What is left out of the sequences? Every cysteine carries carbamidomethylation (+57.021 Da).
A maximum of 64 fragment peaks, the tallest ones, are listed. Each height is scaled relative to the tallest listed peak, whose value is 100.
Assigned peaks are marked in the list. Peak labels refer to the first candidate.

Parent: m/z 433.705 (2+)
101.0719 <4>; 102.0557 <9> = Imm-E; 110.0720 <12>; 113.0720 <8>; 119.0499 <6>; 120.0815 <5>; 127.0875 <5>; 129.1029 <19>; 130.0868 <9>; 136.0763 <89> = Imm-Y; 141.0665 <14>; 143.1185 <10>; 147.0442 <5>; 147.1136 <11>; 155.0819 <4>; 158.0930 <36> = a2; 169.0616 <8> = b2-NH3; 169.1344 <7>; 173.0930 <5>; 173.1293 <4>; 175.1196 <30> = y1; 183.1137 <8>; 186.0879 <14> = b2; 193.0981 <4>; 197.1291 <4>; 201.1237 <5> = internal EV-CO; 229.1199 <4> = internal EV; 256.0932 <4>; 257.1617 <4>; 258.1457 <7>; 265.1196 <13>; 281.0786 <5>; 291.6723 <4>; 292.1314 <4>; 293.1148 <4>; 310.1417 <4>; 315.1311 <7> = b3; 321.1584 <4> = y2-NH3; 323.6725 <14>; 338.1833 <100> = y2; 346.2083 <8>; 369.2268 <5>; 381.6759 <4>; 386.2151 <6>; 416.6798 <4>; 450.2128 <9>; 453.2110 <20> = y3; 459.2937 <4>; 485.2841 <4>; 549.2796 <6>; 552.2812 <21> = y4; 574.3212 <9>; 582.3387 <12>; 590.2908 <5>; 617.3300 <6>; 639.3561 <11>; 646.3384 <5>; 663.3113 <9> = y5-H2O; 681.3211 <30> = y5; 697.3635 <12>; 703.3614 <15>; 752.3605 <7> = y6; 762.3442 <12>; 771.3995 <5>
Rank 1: NAEVDYR
Probability: 0.99
Molecular formula: C36H55N11O14
Calculated mass: 865.3930 Da
Intensity explained: 53%
Backbone bonds with an ion: 6 of 6
Likely also present: YGPVM[Oxidation]QR (2+, m/z 433.71): y3 (450.2128) | y4 (549.2796) | y5 (646.3384) | y6 (703.3614)

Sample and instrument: The study's record names Mus musculus and Rattus norvegicus. The protease used was trypsin. The technique used to fragment the peptides was HCD.